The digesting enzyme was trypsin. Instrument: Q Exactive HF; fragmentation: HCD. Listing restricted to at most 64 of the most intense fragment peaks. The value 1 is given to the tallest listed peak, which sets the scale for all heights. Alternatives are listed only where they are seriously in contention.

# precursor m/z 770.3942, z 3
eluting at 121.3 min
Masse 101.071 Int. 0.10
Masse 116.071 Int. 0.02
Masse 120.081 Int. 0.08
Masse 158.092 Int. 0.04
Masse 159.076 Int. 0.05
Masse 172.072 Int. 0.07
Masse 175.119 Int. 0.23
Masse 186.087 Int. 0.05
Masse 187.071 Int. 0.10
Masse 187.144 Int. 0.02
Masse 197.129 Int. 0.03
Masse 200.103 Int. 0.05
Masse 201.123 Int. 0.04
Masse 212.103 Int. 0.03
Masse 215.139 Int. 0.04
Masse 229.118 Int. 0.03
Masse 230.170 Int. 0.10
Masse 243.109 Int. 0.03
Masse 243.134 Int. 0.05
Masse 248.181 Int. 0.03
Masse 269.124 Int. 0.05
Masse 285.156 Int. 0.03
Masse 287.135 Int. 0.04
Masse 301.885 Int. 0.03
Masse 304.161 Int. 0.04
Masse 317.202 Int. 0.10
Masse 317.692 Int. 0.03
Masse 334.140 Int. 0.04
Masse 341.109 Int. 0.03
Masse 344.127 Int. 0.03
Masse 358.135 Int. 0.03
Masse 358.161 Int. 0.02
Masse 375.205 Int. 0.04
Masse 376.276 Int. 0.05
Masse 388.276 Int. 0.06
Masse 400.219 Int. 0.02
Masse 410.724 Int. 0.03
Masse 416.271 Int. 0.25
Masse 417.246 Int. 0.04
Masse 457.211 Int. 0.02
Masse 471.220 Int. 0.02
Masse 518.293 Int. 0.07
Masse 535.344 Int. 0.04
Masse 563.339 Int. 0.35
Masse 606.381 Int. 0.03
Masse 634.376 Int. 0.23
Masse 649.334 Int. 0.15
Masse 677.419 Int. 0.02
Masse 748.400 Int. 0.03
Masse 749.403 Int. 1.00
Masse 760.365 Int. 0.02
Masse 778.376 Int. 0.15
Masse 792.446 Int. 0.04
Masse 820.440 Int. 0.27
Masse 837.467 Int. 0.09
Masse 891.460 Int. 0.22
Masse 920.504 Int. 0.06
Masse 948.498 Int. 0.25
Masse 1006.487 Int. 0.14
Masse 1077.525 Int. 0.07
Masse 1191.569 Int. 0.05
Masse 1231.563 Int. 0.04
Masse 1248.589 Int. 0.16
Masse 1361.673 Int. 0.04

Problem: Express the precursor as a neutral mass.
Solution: Using (m/z − 1.00728) × 3, the mass is 2308.161 Da.

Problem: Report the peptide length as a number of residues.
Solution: Its length is 19 residues.

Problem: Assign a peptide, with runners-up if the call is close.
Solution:
1. (tmt)-SVFADAQLGNADIEMTLER: very high

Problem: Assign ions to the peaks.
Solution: 101.071: Q immonium; 120.081: F immonium; 158.092: y1-NH3; 159.076: int AD-CO; 172.072: int GN; 175.119: y1; 186.087: int NA; 187.071: int AD; 187.144: int TL-CO; 197.129: int TL-H2O; 200.103: int AQ; 201.123: int DI-CO; 215.139: int TL; 229.118: int DI; 230.170: whole tag; 243.109: int GNA; 243.134: int IE; 285.156: int LGN; 287.135: y2-NH3; 304.161: y2; 317.202: b1; 334.140: int FAD; 358.135: int GNAD; 358.161: int DIE; 388.276: a2; 400.219: y3-NH3; 416.271: b2; 417.246: y3; 518.293: y4; 535.344: a3; 563.339: b3; 606.381: a4; 634.376: b4; 649.334: y5; 749.403: b5; 760.365: y6-H2O; 778.376: y6; 792.446: a6; 820.440: b6; 891.460: y7; 920.504: a7; 948.498: b7; 1006.487: y8; 1077.525: y9; 1191.569: y10; 1231.563: y11-NH3; 1248.589: y11; 1361.673: y12